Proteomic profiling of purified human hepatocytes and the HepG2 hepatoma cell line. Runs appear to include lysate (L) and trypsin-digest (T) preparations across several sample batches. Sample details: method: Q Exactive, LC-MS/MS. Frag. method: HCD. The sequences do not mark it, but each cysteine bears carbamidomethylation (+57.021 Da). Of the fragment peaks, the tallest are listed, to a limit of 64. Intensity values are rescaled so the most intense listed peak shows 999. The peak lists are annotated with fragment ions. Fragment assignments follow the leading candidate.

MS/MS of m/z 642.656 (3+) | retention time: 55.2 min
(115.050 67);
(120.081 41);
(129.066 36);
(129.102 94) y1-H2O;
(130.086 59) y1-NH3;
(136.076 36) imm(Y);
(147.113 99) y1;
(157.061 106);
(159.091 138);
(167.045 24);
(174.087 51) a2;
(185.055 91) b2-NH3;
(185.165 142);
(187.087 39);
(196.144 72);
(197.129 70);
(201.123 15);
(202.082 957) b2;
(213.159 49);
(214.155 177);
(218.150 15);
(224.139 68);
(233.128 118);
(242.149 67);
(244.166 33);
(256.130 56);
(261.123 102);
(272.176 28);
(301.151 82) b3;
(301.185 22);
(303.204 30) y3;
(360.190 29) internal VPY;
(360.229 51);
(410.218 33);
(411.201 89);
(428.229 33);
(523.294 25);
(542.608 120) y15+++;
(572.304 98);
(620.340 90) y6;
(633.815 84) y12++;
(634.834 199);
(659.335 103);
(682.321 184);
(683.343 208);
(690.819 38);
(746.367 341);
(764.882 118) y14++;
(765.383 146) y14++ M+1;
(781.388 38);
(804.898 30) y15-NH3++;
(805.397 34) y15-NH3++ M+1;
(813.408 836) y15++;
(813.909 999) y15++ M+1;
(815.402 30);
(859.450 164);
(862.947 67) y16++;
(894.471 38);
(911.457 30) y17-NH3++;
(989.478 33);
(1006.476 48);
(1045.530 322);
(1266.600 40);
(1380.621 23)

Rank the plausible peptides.
1. SNVPYVMNRGSTPYGGVK 0.99